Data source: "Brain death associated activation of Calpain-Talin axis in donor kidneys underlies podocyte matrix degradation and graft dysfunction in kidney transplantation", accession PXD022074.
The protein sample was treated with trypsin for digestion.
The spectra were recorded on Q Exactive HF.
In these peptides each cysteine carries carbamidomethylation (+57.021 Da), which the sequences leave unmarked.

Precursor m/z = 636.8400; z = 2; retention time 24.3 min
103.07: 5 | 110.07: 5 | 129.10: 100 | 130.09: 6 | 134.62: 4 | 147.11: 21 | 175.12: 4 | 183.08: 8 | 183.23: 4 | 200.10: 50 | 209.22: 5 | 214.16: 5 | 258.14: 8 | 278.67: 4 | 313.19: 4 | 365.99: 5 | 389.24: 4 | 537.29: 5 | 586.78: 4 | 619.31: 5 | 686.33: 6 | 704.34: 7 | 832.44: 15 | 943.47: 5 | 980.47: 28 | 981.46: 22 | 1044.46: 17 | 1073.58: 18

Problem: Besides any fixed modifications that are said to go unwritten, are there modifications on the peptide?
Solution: None to report.

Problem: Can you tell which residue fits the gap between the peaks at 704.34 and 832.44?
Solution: Observed 128.10, residue mass 128.09, matched to lysine (K).

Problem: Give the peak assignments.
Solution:
y1+: 147.11
y3+: 389.24
y6+: 704.34
y7+: 832.44
y9+: 1073.58
y9++: 537.29
b2+: 200.10
b3+: 313.19
y1-H2O+: 129.10
y1-NH3+: 130.09
y2-H2O+: 258.14
y6-H2O+: 686.33
y8-NH3+: 943.47
b2-NH3+: 183.08

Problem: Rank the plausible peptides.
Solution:
#1 AQLQKEGELEK (0.90)

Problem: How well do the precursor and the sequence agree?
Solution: Taking 636.8433 as the calculated m/z, the error equals -5.2 ppm.

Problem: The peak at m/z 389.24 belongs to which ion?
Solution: The peak at m/z 389.24 belongs to y3+, i.e. the last 3 residues (LEK), charge 1+.